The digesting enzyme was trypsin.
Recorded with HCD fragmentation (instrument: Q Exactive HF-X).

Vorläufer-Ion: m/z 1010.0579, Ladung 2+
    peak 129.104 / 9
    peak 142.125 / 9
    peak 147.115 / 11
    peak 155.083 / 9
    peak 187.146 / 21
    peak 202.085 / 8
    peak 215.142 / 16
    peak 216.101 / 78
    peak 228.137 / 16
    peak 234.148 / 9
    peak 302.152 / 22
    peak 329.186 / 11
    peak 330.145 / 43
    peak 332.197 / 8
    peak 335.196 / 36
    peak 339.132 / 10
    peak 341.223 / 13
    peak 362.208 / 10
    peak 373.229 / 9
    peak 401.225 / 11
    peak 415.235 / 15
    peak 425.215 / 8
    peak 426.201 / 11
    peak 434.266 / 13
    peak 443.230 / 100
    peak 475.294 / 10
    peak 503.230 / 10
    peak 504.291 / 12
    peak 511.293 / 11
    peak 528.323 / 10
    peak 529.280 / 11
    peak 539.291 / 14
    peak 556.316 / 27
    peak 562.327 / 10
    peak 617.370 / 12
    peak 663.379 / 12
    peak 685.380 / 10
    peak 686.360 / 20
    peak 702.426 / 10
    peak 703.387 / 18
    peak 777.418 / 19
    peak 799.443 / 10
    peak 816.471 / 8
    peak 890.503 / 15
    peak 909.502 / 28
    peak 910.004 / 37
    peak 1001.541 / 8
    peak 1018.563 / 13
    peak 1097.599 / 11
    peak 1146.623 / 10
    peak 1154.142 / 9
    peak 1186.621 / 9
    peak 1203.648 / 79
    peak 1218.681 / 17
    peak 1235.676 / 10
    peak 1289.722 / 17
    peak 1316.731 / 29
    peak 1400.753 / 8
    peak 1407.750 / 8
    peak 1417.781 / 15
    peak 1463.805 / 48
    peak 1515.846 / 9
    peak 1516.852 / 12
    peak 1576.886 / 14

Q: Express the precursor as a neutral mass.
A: 2018.101 Da, obtained as 2 × (m/z − 1.00728).

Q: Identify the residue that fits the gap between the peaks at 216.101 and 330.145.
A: The gap comes to 114.044. The residue that fits is asparagine (N), residue mass 114.043.

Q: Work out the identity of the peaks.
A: y1-H2O at 129.104 | y1 at 147.115 | b2 at 216.101 | int(NL) at 228.137 | a3 at 302.152 | int(TNL) at 329.186 | b3 at 330.145 | y3 at 335.196 | int(NLI) at 341.223 | a4 at 415.235 | b4-H2O at 425.215 | b4-NH3 at 426.201 | y4 at 434.266 | b4 at 443.230 | a5 at 528.323 | b5-NH3 at 539.291 | b5 at 556.316 | y5 at 562.327 | y6 at 663.379 | b6-H2O at 685.380 | b6-NH3 at 686.360 | b6 at 703.387 | y7 at 777.418 | b7-NH3 at 799.443 | b7 at 816.471 | y8 at 890.503 | y9 at 1018.563 | y10 at 1146.623 | y11-NH3 at 1186.621 | y11 at 1203.648 | y12 at 1316.731 | y13 at 1463.805 | y14 at 1576.886

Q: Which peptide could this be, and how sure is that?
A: NTNLIFIGQQLNTQVSTK
Estimated confidence: near certain

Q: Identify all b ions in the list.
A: b2, b3, b4, b5, b6 and b7.

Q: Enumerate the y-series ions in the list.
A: y1, y3, y4, y5, y6, y7, y8, y9, y10, y11, y12, y13 and y14.

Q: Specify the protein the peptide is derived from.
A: LysM peptidoglycan-binding domain-containing protein (KII88_01485, A0AB35FXG4, Leuconostoc gelidum), residues 59 to 76; the same sequence is also encoded elsewhere (other genes: 1).

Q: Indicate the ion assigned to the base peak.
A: Ion b4 is the peak at m/z 443.230: the first 4 residues (NTNL), charge 1+.